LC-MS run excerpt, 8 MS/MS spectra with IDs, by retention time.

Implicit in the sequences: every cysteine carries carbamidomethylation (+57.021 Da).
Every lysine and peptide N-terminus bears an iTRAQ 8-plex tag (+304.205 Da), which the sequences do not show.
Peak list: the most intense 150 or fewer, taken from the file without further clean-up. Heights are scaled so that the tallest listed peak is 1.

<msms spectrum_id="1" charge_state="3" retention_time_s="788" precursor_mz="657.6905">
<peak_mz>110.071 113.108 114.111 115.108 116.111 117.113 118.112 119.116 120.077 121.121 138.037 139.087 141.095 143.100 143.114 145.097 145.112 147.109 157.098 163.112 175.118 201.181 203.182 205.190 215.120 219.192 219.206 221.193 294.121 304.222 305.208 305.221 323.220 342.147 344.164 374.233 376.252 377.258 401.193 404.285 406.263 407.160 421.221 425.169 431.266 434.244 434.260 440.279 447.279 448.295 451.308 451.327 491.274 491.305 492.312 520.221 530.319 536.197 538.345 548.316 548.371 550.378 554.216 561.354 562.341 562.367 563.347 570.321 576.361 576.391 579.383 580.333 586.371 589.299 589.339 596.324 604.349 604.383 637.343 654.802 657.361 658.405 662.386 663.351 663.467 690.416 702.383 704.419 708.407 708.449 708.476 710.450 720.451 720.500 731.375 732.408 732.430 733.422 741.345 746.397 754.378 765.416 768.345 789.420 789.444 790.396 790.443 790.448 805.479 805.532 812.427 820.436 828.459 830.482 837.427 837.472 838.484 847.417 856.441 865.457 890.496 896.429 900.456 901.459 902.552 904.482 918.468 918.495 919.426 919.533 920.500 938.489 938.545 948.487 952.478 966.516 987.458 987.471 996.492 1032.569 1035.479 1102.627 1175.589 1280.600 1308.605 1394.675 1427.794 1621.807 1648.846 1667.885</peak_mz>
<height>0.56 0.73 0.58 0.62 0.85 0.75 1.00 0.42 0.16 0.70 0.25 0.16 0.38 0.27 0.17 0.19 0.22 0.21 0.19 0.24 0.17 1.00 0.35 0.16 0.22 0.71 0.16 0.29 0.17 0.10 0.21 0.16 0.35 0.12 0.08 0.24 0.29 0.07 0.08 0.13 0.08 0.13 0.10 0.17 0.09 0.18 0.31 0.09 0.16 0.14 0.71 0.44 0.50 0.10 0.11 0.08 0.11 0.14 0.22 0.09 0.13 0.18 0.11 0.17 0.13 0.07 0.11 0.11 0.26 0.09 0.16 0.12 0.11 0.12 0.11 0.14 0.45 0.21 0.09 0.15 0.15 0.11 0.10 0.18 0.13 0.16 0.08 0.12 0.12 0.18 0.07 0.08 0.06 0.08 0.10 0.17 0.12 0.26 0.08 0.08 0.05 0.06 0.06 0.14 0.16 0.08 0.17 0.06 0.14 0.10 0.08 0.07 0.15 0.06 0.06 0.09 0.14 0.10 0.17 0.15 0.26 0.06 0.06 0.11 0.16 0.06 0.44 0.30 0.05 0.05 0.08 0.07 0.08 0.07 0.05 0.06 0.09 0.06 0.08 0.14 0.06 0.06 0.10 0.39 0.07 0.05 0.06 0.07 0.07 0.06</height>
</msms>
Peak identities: y1 (451.327) | y2 (579.383) | y4 (837.472) | b1 (434.260) | b2 (491.274) | b4 (732.430) | b5 (789.444) | b6 (918.495) | y2-NH3 (562.367) | y3-H2O (690.416) | y4-NH3 (820.436) | y5-H2O (920.500) | b6-NH3 (901.459) | a1 (406.263) | a3 (576.361) | a6 (890.496) | reporter (113.108) | reporter (114.111) | reporter (115.108) | reporter (116.111) | reporter (117.113) | reporter (118.112) | reporter (119.116) | reporter (121.121) | b5 isotope (790.443) | b5 isotope (790.448)
Possible peptides: {"EGLQGELTEEQK isolated at M+2": "fairly confident"}
Intensity explained: 32% | Precursor neutral mass: 1970.050 Da (M+2 peak) | Residues whose order the peaks leave open: L3-Q4, L7-T8

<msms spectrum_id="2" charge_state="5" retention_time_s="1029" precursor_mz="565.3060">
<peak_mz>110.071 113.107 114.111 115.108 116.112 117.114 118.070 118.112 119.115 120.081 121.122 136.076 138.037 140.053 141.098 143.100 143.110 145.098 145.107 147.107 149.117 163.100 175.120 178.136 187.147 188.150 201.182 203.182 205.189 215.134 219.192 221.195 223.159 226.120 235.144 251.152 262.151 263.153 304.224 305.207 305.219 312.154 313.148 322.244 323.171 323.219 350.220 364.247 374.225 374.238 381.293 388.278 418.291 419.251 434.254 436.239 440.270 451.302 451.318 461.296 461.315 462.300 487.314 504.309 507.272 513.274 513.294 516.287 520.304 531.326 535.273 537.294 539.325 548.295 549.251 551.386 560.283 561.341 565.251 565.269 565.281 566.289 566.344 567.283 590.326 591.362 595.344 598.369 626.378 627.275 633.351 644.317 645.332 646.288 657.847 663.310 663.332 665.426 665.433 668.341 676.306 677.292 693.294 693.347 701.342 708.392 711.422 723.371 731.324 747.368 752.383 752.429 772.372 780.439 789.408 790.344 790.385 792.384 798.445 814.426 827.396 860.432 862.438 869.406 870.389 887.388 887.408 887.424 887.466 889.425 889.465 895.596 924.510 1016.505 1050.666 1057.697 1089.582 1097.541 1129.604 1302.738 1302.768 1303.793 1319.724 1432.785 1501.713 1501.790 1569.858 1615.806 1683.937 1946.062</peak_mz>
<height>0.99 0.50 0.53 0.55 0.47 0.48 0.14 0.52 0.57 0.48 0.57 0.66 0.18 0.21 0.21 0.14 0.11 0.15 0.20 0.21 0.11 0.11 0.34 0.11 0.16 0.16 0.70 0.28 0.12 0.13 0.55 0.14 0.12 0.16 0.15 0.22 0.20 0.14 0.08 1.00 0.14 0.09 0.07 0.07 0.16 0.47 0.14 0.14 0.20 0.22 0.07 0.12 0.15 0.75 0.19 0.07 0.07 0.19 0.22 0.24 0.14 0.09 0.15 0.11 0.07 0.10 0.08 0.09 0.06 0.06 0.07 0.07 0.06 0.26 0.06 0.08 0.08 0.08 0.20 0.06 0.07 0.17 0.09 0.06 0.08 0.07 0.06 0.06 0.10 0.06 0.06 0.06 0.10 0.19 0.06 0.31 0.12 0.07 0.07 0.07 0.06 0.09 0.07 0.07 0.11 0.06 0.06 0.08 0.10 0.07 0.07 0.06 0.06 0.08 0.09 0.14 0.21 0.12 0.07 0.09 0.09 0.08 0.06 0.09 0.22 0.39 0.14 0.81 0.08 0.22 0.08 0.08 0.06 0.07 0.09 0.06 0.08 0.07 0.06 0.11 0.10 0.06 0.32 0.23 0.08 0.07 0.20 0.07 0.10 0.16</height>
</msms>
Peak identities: y1 (175.120) | y2 (262.151) | y7 (790.385) | y8 (887.424) | y9 (1319.724) | y10 (1432.785) | y11 (1569.858) | b1 (419.251) | b2 (548.295) | b3 (663.332) | y7-H2O (772.372) | y8-H2O (869.406) | y8-NH3 (870.389) | y10-NH3^2+ (708.392) | b3-NH3 (646.288) | b5-NH3 (860.432) | a2 (520.304) | internal PQS (313.148) | internal PPQ (323.171) | internal VIH (350.220) | immonium H (110.071) | immonium Y (136.076) | reporter (113.107) | reporter (114.111) | reporter (115.108) | reporter (116.112) | reporter (117.114) | reporter (118.112) | reporter (119.115) | reporter (121.122)
Possible peptides: {"NEDTLYVIHIKPPQSSESR isolated at M+1": "confident"}
Intensity explained: 39% | Precursor neutral mass: 2821.494 Da (M+1 peak) | Residues whose order the peaks leave open: T4-I8, P13-E17

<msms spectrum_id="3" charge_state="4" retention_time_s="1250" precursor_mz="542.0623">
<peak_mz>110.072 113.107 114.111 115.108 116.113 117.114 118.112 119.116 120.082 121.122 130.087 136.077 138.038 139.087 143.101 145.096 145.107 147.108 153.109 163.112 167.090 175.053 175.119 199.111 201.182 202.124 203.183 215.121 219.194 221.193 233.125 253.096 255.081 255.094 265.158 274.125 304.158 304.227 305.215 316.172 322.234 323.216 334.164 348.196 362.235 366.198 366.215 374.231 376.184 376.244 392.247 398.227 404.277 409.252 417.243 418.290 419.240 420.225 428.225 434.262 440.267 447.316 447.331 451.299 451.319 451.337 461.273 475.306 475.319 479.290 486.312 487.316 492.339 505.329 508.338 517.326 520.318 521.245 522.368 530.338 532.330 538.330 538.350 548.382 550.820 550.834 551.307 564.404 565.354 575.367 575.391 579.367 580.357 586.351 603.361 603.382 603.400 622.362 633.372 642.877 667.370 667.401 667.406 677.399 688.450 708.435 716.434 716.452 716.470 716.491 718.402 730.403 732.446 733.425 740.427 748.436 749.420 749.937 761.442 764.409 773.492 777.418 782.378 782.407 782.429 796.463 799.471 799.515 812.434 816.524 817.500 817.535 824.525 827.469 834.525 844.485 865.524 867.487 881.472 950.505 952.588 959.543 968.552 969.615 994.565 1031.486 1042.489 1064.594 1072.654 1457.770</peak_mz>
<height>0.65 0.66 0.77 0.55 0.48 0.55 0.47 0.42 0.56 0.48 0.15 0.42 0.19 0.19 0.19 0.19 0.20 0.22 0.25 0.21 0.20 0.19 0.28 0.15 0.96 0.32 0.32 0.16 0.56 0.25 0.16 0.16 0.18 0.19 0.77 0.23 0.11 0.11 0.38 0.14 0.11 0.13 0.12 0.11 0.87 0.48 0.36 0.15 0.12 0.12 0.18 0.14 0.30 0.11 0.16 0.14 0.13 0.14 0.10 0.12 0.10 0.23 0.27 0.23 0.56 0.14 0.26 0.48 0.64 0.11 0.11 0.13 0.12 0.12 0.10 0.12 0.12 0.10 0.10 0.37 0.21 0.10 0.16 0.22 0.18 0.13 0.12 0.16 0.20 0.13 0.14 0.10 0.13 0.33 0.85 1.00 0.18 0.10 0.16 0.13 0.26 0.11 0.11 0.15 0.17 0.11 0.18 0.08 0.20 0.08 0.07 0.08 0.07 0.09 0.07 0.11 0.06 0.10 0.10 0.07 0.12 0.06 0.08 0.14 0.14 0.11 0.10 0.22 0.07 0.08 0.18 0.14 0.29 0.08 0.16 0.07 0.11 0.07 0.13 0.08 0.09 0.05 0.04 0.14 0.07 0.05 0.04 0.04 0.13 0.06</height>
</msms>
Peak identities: y1 (175.119) | y2 (304.158) | y3 (417.243) | y4 (530.338) | y5 (667.401) | y6 (782.407) | y7 (881.472) | y8 (994.565) | b1 (392.247) | b3^2+ (486.312) | b4^2+ (550.834) | b5^2+ (586.351) | b8^2+ (749.937) | y6-H2O (764.409) | immonium H (110.072) | whole tag (305.215) | reporter (113.107) | reporter (114.111) | reporter (115.108) | reporter (116.113) | reporter (117.114) | reporter (118.112) | reporter (119.116) | reporter (121.122)
Possible peptides: {"SKFEALVN(+0.98)HLIER": "fairly confident"}
Intensity explained: 24% | Precursor neutral mass: 2164.220 Da | Residues whose order the peaks leave open: K2-F3

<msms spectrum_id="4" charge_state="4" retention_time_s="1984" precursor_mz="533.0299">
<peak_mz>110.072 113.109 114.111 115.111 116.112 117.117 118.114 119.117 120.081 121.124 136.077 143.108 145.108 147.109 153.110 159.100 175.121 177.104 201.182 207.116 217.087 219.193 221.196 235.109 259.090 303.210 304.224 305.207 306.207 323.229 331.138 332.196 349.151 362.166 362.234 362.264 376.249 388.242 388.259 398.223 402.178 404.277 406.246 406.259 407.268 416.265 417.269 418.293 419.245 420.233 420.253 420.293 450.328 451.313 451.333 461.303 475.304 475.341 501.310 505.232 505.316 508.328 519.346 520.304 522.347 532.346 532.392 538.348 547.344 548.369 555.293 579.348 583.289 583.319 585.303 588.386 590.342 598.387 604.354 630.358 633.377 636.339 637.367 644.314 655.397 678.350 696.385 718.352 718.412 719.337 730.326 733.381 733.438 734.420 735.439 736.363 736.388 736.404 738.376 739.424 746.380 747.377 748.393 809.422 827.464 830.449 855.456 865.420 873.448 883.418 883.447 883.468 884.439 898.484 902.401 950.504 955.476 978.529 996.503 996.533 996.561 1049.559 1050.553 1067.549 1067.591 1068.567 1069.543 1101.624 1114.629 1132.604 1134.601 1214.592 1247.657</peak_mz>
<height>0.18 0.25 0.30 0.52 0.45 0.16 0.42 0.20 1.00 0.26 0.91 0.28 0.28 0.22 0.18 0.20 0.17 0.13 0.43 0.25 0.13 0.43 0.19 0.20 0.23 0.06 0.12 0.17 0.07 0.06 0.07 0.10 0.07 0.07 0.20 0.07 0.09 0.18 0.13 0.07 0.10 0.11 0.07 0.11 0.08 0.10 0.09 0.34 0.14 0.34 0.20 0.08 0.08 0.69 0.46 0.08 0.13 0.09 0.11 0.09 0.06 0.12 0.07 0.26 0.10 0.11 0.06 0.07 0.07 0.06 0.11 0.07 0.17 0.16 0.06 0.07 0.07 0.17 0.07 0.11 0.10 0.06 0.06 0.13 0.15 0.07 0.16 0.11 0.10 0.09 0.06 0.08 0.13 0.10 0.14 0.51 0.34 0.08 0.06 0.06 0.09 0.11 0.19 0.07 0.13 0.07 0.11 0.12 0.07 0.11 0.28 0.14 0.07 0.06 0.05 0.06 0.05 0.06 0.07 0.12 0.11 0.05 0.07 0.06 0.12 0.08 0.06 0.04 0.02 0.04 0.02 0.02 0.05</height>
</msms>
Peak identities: y1 (451.313) | y2 (598.387) | y3 (655.397) | y5 (827.464) | y6 (898.484) | y8 (1132.604) | b1 (406.259) | b2 (520.304) | b4 (736.388) | b5 (883.447) | b6 (996.533) | b7 (1067.549) | b5-H2O (865.420) | b6-H2O (978.529) | b7-H2O (1049.559) | b7-NH3 (1050.553) | a5 (855.456) | internal FLA (332.196) | immonium Y (136.077) | reporter (113.109) | reporter (114.111) | reporter (115.111) | reporter (116.112) | reporter (117.117) | reporter (118.114) | reporter (119.117)
Possible peptides: {"TNTDFLAYAGDGFK isolated at M+1": "confident"}
Intensity explained: 30% | Source protein: 23 kDa subunit of oxygen evolving system of photosystem II (Ahy_A07g031437, A0A445C3V2) | Position in protein: 87-100 | Species: Arachis hypogaea | Precursor neutral mass: 2128.090 Da (M+1 peak) | Residues whose order the peaks leave open: T3-D4, G10-D11

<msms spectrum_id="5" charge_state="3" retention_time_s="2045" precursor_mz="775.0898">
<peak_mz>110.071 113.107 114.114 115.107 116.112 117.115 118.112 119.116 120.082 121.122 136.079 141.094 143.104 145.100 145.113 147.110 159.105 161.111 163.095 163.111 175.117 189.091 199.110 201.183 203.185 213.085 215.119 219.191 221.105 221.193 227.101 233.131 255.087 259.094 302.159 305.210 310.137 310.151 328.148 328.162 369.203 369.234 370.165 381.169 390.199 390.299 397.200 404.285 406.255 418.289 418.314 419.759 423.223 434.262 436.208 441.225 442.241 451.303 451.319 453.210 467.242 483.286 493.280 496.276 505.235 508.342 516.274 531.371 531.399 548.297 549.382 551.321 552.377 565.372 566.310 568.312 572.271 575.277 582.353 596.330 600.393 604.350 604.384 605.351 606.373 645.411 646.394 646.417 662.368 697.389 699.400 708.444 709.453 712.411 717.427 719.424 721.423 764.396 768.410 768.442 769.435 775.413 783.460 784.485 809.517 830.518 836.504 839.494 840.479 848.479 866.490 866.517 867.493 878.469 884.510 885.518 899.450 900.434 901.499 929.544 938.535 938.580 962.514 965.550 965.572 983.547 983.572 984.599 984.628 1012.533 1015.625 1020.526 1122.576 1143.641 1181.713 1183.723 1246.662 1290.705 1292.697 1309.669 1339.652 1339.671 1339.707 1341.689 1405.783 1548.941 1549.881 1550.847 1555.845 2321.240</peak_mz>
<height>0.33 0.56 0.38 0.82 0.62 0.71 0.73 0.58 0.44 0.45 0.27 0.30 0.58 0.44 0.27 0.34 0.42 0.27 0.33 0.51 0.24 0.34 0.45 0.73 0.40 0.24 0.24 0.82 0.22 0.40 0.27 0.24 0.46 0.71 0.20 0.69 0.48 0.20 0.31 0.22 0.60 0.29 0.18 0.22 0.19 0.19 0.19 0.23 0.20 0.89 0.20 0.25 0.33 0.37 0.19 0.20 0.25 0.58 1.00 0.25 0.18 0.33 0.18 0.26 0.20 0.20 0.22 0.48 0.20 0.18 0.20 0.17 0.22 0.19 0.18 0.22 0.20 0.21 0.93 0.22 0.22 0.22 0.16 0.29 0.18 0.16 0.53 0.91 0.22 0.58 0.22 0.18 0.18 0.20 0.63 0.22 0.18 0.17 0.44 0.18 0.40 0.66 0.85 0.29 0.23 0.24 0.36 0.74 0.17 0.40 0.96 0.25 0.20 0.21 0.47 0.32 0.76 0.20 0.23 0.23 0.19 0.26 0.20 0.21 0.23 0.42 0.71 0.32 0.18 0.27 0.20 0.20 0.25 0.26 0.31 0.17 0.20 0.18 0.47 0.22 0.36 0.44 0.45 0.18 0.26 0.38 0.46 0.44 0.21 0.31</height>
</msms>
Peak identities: y1 (451.319) | y2 (582.353) | y3 (697.389) | y4 (768.410) | y5 (899.450) | y6 (1012.533) | y9 (1339.707) | b1 (418.289) | b2 (531.371) | b3 (646.417) | b4 (783.460) | b5 (884.510) | b6 (983.572) | b8^2+ (605.351) | b10^2+ (712.411) | y5-H2O^2+ (441.225) | y7-H2O^2+ (548.297) | b5-H2O (866.517) | b6-H2O (965.572) | b6-H2O^2+ (483.286) | b8-H2O^2+ (596.330) | b9-H2O (1292.697) | b10-H2O (1405.783) | a1 (390.299) | internal PET-H2O (310.137) | internal PET (328.148) | internal PETLM (572.271) | immonium H (110.071) | whole tag (305.210) | reporter (113.107) | reporter (114.114) | reporter (115.107) | reporter (116.112) | reporter (117.115) | reporter (118.112) | reporter (119.116) | reporter (121.122) | b5 isotope (885.518)
Possible peptides: {"IIN(+0.98)HTVPETLMADMK isolated at M+1": "fairly confident"}
Intensity explained: 36% | Precursor neutral mass: 2322.248 Da (M+1 peak) | Residues whose order the peaks leave open: P7-E8

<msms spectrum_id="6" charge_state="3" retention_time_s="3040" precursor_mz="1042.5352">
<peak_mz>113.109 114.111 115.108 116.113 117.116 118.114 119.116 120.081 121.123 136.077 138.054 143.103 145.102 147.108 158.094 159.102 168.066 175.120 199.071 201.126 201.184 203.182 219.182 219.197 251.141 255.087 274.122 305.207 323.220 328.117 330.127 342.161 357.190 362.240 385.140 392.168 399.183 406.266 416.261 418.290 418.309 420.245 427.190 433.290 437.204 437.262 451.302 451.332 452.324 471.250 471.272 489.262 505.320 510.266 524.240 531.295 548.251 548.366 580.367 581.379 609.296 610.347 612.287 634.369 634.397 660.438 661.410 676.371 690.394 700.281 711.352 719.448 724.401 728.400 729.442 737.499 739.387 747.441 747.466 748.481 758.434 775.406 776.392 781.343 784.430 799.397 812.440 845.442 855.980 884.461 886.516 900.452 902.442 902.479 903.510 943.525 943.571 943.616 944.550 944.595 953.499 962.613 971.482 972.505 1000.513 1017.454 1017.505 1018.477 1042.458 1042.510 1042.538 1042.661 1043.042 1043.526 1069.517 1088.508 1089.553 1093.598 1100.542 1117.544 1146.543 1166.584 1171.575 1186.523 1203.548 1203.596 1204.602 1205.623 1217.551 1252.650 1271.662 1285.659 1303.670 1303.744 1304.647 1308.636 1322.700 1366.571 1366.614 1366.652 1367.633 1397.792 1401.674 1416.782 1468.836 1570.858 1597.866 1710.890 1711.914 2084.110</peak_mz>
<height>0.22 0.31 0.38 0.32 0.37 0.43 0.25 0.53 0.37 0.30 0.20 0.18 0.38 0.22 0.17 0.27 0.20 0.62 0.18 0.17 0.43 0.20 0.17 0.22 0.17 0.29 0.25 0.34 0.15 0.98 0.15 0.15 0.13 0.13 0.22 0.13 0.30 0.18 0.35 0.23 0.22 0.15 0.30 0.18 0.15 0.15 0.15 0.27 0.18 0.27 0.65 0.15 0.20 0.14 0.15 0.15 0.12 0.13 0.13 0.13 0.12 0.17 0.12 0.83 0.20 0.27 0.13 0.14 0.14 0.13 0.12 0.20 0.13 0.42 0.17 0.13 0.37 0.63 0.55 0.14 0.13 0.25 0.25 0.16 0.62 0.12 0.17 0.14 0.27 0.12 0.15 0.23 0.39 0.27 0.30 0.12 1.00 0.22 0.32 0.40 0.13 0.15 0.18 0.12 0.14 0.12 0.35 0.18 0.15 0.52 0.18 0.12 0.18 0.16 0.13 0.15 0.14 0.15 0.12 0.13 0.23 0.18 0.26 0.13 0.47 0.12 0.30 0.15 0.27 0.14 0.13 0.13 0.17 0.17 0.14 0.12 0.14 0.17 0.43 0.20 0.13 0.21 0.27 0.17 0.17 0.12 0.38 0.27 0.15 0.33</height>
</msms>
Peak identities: y1 (175.120) | y3 (416.261) | y4 (531.295) | y7 (845.442) | y8 (902.479) | y9 (1017.505) | y10 (1146.543) | y11 (1203.548) | y12 (1366.614) | b1 (406.266) | b2 (505.320) | b3 (634.369) | b4 (747.466) | b6 (943.571) | y1-NH3 (158.094) | y8-H2O (884.461) | y11-NH3 (1186.523) | b4-H2O (729.442) | b9-H2O (1252.650) | internal PDD (328.117) | internal PVPDD (524.240) | immonium Y (136.077) | reporter (113.109) | reporter (114.111) | reporter (115.108) | reporter (116.113) | reporter (117.116) | reporter (118.114) | reporter (119.116)
Possible peptides: {"TVEIPVPDDVFGSVYGEN(+0.98)GSNLDQLR": "fairly confident"}
Intensity explained: 29% | Precursor neutral mass: 3124.584 Da | Residues whose order the peaks leave open: P5-V6, P7-V14, S20-L22, Q24-L25

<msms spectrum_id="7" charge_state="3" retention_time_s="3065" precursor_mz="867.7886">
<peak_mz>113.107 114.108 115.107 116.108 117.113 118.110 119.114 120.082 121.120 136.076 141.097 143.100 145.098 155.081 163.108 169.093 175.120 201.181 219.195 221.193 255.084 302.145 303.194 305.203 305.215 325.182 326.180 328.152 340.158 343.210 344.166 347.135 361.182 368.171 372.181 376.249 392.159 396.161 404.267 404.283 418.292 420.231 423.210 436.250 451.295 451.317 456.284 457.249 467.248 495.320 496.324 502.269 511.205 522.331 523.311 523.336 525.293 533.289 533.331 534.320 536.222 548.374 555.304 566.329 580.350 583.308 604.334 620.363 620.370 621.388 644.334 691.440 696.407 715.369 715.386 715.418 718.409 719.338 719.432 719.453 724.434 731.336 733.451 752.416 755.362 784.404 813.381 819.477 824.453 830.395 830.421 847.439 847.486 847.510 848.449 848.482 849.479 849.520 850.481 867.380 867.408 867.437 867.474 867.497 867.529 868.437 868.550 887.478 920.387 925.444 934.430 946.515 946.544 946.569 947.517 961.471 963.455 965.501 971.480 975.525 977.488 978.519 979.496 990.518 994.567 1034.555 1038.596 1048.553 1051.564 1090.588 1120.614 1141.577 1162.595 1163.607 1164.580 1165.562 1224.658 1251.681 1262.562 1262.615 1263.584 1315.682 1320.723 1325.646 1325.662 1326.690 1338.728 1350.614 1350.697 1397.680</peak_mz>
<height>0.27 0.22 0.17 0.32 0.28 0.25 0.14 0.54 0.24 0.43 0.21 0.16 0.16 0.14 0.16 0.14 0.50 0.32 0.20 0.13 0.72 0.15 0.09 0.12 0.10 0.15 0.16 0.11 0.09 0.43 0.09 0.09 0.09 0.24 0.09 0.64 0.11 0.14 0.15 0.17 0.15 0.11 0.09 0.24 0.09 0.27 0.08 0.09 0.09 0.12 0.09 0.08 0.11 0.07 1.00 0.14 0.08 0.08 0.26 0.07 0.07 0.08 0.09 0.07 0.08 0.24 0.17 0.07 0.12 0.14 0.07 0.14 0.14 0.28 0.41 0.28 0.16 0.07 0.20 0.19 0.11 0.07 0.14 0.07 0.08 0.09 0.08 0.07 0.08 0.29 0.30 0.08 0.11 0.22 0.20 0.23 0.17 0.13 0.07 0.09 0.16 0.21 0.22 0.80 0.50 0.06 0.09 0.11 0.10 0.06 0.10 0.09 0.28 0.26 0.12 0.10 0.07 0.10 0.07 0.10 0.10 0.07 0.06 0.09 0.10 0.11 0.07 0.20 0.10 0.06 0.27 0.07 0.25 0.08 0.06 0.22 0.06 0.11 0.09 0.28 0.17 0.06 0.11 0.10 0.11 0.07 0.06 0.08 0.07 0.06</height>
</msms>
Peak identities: y1 (175.120) | y3 (343.210) | y4 (456.284) | y7 (715.386) | y8 (830.421) | y9 (961.471) | y11 (1165.562) | y12 (1262.615) | b1 (376.249) | b2 (523.311) | b3 (620.370) | b4 (719.432) | b5 (847.486) | b6 (994.567) | b9 (1251.681) | b10 (1338.728) | y3-NH3 (326.180) | y8-NH3 (813.381) | b7-NH3 (1034.555) | b8-H2O (1120.614) | b10-H2O (1320.723) | a2 (495.320) | a4 (691.440) | reporter (113.107) | reporter (114.108) | reporter (115.107) | reporter (116.108) | reporter (117.113) | reporter (118.110) | reporter (119.114) | reporter (121.120) | a2 isotope (496.324) | b5 isotope (848.482) | b5 2nd isotope (849.479) | b5 3rd isotope (850.481)
Possible peptides: {"AFPVQFGSISPGFMN(+0.98)GMAIPAR isolated at M+1": "fairly confident"}
Intensity explained: 33% | Precursor neutral mass: 2600.344 Da (M+1 peak) | Residues whose order the peaks leave open: G7-I9, G12-F13, G16-A18, P20-A21

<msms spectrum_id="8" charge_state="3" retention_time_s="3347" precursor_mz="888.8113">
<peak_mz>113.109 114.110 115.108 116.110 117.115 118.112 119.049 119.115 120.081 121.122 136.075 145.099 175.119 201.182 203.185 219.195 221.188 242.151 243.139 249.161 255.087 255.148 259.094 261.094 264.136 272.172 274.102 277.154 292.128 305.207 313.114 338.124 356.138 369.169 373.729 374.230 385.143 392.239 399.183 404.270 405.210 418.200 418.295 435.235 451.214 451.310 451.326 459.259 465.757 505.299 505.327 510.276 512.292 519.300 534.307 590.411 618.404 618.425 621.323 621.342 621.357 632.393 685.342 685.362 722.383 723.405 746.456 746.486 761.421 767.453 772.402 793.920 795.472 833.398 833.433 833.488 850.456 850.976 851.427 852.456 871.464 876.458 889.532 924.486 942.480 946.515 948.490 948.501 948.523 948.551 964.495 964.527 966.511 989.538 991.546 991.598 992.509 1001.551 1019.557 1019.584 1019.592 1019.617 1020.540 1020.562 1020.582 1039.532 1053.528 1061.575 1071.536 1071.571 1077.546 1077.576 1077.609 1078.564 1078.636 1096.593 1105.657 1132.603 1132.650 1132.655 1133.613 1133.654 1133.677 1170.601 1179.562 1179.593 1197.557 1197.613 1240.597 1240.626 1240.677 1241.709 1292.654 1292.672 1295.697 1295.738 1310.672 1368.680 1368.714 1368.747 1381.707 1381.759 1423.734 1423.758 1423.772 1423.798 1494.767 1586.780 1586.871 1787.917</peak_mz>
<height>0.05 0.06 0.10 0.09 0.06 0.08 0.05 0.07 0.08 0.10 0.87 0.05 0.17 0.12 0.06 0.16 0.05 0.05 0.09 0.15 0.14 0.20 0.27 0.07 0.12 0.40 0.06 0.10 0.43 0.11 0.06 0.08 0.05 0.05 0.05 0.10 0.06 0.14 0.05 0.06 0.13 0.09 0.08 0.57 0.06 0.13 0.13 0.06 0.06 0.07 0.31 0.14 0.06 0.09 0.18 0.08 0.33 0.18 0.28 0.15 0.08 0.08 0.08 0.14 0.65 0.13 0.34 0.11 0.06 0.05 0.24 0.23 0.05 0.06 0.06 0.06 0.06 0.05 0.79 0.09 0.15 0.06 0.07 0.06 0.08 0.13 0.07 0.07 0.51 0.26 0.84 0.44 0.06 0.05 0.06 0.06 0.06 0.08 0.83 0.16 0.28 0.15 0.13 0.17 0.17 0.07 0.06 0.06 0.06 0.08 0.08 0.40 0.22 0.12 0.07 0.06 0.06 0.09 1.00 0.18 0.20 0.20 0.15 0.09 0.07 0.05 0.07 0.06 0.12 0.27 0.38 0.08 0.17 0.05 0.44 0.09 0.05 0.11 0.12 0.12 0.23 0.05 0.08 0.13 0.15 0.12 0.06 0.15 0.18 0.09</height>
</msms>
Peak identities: y1 (175.119) | y2 (272.172) | y3 (435.235) | y4 (534.307) | y5 (621.342) | y6 (722.383) | y7 (851.427) | y8 (964.495) | y9 (1077.609) | y10 (1240.677) | y11 (1368.714) | b1 (392.239) | b2 (505.327) | b3 (618.404) | b4 (746.486) | b5 (833.488) | b6 (948.523) | b7 (1019.557) | b8 (1132.650) | b9 (1295.697) | b10 (1423.772) | y2-NH3 (255.148) | y3-NH3 (418.200) | y7-H2O (833.398) | y8-H2O (946.515) | y18-NH3^2+ (1071.536) | b7-H2O (1001.551) | a3 (590.411) | internal LQ (242.151) | internal LY-CO (249.161) | internal YQ-CO (264.136) | internal SDA (274.102) | internal LY (277.154) | internal YQ (292.128) | internal LYQ (405.210) | immonium Y (136.075) | reporter (113.109) | reporter (114.110) | reporter (115.108) | reporter (116.110) | reporter (117.115) | reporter (118.112) | reporter (119.115) | reporter (121.122) | b8 isotope (1133.654)
Possible peptides: {"SLLQSDALYQYILETSVYPR isolated at M+1": "confident"}
Intensity explained: 50% | Precursor neutral mass: 2663.412 Da (M+1 peak) | Residues whose order the peaks leave open: none

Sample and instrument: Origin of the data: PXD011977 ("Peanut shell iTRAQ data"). This sample is of Arachis hypogaea origin. Experimental condition: run type: fraction series; material: shell; extract: high-pH reversed-phase peptide fraction; itraq channels: mixed treatment conditions. Digestion was done with trypsin. The peptides were measured on TripleTOF 5600.